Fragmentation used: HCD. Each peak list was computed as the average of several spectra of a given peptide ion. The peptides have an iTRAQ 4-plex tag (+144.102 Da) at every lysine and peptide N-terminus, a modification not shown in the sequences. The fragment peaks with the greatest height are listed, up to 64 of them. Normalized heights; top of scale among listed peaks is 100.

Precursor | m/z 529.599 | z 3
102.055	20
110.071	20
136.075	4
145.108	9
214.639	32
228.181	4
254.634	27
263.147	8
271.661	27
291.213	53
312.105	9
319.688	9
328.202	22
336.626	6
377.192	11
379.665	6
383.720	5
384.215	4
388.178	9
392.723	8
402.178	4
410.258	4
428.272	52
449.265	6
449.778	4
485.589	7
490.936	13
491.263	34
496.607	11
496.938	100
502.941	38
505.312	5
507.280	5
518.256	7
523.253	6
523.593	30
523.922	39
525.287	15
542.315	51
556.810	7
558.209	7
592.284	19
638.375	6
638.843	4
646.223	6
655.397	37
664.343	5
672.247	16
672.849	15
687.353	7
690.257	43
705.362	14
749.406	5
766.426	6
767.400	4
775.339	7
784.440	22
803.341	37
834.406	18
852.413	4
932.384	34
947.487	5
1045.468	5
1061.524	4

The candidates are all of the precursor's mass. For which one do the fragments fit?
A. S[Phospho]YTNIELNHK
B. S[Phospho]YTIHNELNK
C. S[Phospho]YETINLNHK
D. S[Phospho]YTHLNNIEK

A fits best. The b and y ion matches total 16 for A, 3 for B, 11 for C and 3 for D.

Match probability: 0.99
Peaks accounted for: 102.055 = imm(E), 110.071 = imm(H), 136.075 = imm(Y), 145.108 = intact tag, 214.639 = y2++, 263.147 = y3-NH3++, 271.661 = y3++, 291.213 = y1, 312.105 = b1, 319.688 = y4-NH3++, 328.202 = y4++, 377.192 = b2-H3PO4, 383.720 = y5-H2O++, 384.215 = y5-H2O++ isotope, 392.723 = y5++, 410.258 = y2-H2O, 428.272 = y2, 449.265 = y6++, 496.938 = prec-H3PO4+++, 523.593 = prec-H2O+++, 523.922 = prec-NH3+++, 525.287 = y3-NH3, 542.315 = y3, 556.810 = y8++, 558.209 = b3-H2O, 592.284 = b4-H3PO4, 638.375 = y4-NH3, 655.397 = y4, 672.247 = b4-H2O, 690.257 = b4, 705.362 = b5-H3PO4, 766.426 = y5-H2O, 775.339 = a5, 784.440 = y5, 803.341 = b5, 834.406 = b6-H3PO4, 932.384 = b6, 947.487 = b7-H3PO4, 1045.468 = b7, 1061.524 = b8-H3PO4